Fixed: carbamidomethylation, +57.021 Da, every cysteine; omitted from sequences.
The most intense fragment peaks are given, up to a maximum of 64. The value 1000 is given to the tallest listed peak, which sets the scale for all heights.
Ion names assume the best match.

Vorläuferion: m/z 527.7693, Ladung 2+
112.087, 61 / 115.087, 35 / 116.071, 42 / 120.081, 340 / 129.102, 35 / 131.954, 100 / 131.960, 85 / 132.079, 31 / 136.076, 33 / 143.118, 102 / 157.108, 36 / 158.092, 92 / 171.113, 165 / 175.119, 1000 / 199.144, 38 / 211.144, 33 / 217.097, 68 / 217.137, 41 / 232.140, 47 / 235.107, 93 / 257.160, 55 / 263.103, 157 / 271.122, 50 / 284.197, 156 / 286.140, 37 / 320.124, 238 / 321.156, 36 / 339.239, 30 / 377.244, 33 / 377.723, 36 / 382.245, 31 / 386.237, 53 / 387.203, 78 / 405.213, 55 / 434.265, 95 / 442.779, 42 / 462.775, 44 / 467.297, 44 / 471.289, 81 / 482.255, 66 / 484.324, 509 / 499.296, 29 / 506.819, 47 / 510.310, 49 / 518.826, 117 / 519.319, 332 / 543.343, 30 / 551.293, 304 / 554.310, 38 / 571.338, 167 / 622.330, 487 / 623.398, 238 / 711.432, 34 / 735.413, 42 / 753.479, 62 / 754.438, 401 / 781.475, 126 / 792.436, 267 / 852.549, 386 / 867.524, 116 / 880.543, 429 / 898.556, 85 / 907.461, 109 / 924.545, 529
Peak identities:
- 175.119: y1
- 551.293: y5
- 622.330: y6
- 735.413: y7
- 792.436: y8
- 907.461: y9
- 263.103: b2
- 320.124: b3
- 157.108: y1-H2O
- 158.092: y1-NH3
- 321.156: y2-NH3
- 235.107: a2
- 286.140: internal DGL
- 112.087: imm R-NH3
- 120.081: imm F
- 136.076: imm Y
Putative peptide: FDGLAGGVYR (99%)
Elemental formula: C48H71N13O14 | Calculated mass: 1053.5243 Da | Precursor mass error: -0.3 ppm | Explained intensity: 38% | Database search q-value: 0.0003 | Protein: ER membrane protein complex subunit 1 (A0A0F7SGE8) | Protein positions: 368-377 | Precursor neutral mass: 1053.524 Da | Order taken from the database: G6-Y9

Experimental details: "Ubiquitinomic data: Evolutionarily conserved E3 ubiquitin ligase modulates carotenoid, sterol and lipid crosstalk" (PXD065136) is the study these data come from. Species: Phaffia rhodozyma. Experimental condition: strain: CBS 6938; material: cells; time: 12 h culture; extract: K-ε-GG ubiquitin remnant peptide enrichment. Enzymatic digestion was performed using trypsin. Peptides were fragmented with HCD and the spectra were recorded on Q Exactive HF-X.